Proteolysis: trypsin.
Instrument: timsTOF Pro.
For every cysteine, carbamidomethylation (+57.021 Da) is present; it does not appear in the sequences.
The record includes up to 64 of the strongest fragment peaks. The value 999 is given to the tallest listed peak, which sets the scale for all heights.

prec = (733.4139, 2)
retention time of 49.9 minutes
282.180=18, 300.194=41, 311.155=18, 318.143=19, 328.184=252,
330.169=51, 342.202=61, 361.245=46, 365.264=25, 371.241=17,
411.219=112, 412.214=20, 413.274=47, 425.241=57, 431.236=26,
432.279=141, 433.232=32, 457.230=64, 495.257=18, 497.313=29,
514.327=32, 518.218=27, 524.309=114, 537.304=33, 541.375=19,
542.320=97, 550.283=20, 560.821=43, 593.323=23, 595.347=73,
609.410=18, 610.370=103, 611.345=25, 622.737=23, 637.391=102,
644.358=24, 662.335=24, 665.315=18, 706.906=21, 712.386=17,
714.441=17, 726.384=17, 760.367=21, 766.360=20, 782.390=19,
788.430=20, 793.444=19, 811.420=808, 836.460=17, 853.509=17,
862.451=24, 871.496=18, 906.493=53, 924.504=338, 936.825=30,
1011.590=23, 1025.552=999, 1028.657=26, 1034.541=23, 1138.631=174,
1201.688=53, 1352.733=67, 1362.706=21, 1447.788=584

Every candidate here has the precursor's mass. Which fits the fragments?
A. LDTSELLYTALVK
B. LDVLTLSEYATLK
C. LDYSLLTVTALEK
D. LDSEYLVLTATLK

Chosen: B (LDVLTLSEYATLK).

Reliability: 99%
Fragment assignments:
a3 300.19
b3 328.18
internal LSE 330.17
y3 361.25
y4 432.28
a5 514.33
b5-H2O 524.31
b5 542.32
y10-H2O^2 560.82
y5 595.35
b6-H2O 637.39
y7 811.42
y8-H2O 906.49
y8 924.50
y9 1025.55
b9 1034.54
y10 1138.63
y12 1352.73